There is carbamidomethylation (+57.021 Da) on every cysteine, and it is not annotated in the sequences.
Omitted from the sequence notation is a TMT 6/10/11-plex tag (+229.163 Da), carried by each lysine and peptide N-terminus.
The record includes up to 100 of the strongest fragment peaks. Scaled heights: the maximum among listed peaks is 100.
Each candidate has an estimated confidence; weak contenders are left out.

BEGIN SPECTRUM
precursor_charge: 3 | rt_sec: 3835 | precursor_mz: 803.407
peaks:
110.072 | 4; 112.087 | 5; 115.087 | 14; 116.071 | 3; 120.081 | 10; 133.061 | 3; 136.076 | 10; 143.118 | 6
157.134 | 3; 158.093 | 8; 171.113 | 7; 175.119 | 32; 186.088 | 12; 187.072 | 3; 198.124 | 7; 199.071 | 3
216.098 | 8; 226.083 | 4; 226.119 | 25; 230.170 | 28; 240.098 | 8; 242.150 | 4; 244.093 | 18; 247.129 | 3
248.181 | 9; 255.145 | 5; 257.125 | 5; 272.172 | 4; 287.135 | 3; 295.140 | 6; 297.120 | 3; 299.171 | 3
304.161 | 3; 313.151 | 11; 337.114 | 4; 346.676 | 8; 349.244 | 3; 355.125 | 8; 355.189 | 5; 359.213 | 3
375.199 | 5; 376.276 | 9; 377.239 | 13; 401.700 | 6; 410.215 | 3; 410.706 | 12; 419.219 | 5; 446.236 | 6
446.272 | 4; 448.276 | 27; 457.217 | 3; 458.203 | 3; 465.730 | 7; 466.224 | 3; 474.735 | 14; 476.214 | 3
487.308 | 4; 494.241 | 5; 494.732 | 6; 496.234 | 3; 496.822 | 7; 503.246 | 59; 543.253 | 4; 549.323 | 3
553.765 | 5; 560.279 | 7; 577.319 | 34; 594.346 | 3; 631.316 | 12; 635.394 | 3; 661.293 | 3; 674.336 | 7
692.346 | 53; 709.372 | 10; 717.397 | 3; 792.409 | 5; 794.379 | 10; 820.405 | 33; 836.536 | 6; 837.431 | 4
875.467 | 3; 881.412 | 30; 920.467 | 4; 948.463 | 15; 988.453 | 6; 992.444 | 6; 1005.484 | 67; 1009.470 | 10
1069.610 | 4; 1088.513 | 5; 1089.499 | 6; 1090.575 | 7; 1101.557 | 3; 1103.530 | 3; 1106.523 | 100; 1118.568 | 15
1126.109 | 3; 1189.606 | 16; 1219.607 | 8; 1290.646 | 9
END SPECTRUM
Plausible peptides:
- FAEDQQGLALPQSYANAAER (0.99)
Formula: C102[13C]4H163N28[15N]O35 | Backbone bonds with an ion: 19 of 19 | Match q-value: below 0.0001 | Organism: Synechococcus sp. | Precursor neutral mass: 2407.199 Da
Matched peaks: 175.119: y(1)+ | 304.161: y(2)+ | 375.199: y(3)+ | 446.236: y(4)+ | 560.279: y(5)+ | 631.316: y(6)+ | 794.379: y(7)+ | 881.412: y(8)+ | 1009.470: y(9)+ | 1106.523: y(10)+ | 553.765: y(10)++ | 1219.607: y(11)+ | 1290.646: y(12)+ | 377.239: b(1)+ | 448.276: b(2)+ | 577.319: b(3)+ | 692.346: b(4)+ | 820.405: b(5)+ | 948.463: b(6)+ | 1005.484: b(7)+ | 1118.568: b(8)+ | 1189.606: b(9)+ | 158.093: y(1)-NH3+ | 287.135: y(2)-NH3+ | 543.253: y(5)-NH3+ | 992.444: y(9)-NH3+ | 496.234: y(9)-H2O++ | 1088.513: y(10)-H2O+ | 1089.499: y(10)-NH3+ | 674.336: b(4)-H2O+ | 988.453: b(7)-NH3+ | 349.244: a(1)+ | 549.323: a(3)+ | 792.409: a(5)+ | 920.467: a(6)+ | 1090.575: a(8)+ | 143.118: internal GL-CO | 171.113: internal GL | 186.088: internal QG | 198.124: internal PQ-CO | 216.098: internal QS | 226.119: internal PQ | 242.150: internal GLA | 244.093: internal DQ | 257.125: internal QQ | 295.140: internal PQS-H2O | 299.171: internal QGL | 313.151: internal PQS | 476.214: internal PQSY | 661.293: internal PQSYAN | 112.087: Imm-R-NH3 | 120.081: Imm-F | 136.076: Imm-Y | 230.170: tag ion

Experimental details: This one is from Synechococcus elongatus PCC 7942 = FACHB-805. Sample conditions: strain: PCC 7942. The protein sample was treated with trypsin for digestion. MS used: Q Exactive HF.